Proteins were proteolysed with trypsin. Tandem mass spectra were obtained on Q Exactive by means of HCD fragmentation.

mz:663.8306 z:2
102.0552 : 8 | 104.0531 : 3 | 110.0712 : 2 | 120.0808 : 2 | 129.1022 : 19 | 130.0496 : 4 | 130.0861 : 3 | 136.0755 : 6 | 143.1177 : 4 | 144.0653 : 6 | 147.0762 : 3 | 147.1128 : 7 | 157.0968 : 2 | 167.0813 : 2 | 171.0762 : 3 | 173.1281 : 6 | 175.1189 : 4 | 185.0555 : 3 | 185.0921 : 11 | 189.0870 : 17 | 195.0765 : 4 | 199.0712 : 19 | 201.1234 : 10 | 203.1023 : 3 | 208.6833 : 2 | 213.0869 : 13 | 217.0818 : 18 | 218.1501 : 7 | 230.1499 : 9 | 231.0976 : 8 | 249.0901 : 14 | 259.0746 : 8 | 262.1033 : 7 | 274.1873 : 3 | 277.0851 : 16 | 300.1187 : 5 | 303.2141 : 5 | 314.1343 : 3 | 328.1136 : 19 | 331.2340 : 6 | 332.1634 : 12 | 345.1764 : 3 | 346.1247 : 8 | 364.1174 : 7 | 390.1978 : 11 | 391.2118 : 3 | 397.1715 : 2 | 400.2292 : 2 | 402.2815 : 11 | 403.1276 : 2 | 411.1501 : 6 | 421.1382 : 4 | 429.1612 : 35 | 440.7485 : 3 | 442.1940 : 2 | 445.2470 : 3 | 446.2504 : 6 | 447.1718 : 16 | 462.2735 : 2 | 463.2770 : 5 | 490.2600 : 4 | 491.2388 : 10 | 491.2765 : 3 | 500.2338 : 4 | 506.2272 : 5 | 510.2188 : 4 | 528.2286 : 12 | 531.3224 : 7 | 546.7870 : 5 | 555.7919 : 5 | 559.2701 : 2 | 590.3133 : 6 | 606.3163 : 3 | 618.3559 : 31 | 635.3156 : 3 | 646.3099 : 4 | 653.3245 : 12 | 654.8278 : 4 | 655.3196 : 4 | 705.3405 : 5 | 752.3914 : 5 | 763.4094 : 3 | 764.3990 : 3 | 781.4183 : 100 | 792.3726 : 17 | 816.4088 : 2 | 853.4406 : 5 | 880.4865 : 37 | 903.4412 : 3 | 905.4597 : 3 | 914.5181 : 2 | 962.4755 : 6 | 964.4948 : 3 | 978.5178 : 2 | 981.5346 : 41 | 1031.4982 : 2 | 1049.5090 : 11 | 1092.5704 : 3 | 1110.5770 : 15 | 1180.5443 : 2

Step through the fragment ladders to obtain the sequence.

Charge 2+ and m/z 663.8306 put the neutral mass of the precursor at 1325.647 Da.

For the y series, read from the C-terminus and start from water plus a proton (19.018):
y1 147.1128: +128.0950 = K
y2 303.2141: +156.1013 = R
y3 402.2815: +99.0674 = V
y4 531.3224: +129.0409 = E
y5 618.3559: +87.0335 = S
y6 781.4183: +163.0624 = Y
y7 880.4865: +99.0682 = V
y8 981.5346: +101.0481 = T
y9 1110.5770: +129.0424 = E
How far from the last y ion to MH+? 216.08 = a gap, perhaps D + T, or E + S

b ions read from the N-terminal end; the starting point is a proton (1.007):
b2 217.0818: +216.0745 = a gap, perhaps D + T, or E + S
b3 346.1247: +129.0429 = E
b4 447.1718: +101.0471 = T
b(n) 1180.5443: +733.3725 = unidentified residues
Between the last b ion and the whole peptide (MH+ - H2O): 128.10 = K

Result: [216.0745 Da]ETVYSEVRK, incomplete where a mass is shown.

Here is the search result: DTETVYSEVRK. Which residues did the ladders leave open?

DT weighs 216.075, for the gap of 216.0745.
The peptide's calculated mass is 1325.646 Da.

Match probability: 99%
Marked peaks: 147.1128 (y1), 303.2141 (y2), 402.2815 (y3), 531.3224 (y4), 618.3559 (y5), 781.4183 (y6), 391.2118 (y6^2), 880.4865 (y7), 440.7485 (y7^2), 981.5346 (y8), 1110.5770 (y9), 555.7919 (y9^2), 606.3163 (y10^2), 217.0818 (b2), 346.1247 (b3), 447.1718 (b4), 1180.5443 (b10), 129.1022 (y1-18), 130.0861 (y1-17), 763.4094 (y6-18), 764.3990 (y6-17), 1092.5704 (y9-18), 546.7870 (y9-18^2), 199.0712 (b2-18), 328.1136 (b3-18), 429.1612 (b4-18), 528.2286 (b5-18), 189.0870 (a2), 654.8278 (parent-18^2), 655.3196 (parent-17^2), 173.1281 (internal TV-28), 201.1234 (internal TV), 203.1023 (internal TE-28), 213.0869 (internal TE-18), 231.0976 (internal TE), 102.0552 (E immonium), 136.0755 (Y immonium)
Likely also present: M[Oxidation]ESGLSDVTKDQ, charge 2, m/z 663.30; its peaks: 147.0762 (y1), 262.1033 (y2), 277.0851 (b2), 364.1174 (b3), 390.1978 (y3), 421.1382 (b4), 590.3133 (y5), 705.3405 (y6), 792.3726 (y7), 905.4597 (y8), 962.4755 (y9), 1049.5090 (y10)